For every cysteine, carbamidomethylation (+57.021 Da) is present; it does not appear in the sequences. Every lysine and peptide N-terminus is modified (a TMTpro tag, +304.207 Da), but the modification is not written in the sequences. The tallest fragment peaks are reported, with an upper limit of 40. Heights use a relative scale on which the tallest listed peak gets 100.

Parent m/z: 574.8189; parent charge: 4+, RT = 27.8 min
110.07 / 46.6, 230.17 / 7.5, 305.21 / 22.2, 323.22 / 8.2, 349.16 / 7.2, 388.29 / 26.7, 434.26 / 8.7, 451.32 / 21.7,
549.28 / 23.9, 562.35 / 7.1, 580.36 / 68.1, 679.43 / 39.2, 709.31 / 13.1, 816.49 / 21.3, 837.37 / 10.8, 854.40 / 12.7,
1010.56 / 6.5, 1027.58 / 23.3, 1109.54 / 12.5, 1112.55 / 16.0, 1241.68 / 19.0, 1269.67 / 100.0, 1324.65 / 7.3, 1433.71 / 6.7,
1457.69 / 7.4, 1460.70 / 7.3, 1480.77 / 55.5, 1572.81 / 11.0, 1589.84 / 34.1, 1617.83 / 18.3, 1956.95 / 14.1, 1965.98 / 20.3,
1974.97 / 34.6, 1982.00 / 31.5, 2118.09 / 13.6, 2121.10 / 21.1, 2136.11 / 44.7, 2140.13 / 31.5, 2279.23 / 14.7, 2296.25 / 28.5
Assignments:
| m/z | ion |
|---|---|
| 451.32 | y1 |
| 580.36 | y2 |
| 679.43 | y3 |
| 816.49 | y4 |
| 1027.58 | y6 |
| 434.26 | b1 |
| 549.28 | b2 |
| 709.31 | b3 |
| 837.37 | b4 |
| 1269.67 | b5 |
| 1480.77 | b7 |
| 1617.83 | b8 |
| 562.35 | y2-H2O |
| 1010.56 | y6-NH3 |
| 1241.68 | a5 |
| 1589.84 | a8 |
| 2296.25 | precursor |
| 349.16 | internal PNH |
| 110.07 | imm. H |
| 305.21 | cleaved tag |
Proposed sequence: EDCQKPNHVEK (0.99)
Precursor mass error: +0.1 ppm | Intensity explained: 62% | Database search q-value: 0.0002 | Source protein: CST complex subunit STN1 (Stn1, A0ABK0LU09) | Protein positions: 319-329 | Organism: Rattus norvegicus | Order not fixed by the main ion series: P6-N7

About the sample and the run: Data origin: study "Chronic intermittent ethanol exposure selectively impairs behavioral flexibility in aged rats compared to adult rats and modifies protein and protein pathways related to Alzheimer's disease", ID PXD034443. Species sampled: Rattus norvegicus. Cleavage enzyme: trypsin. For these measurements the instrument was Q Exactive HF.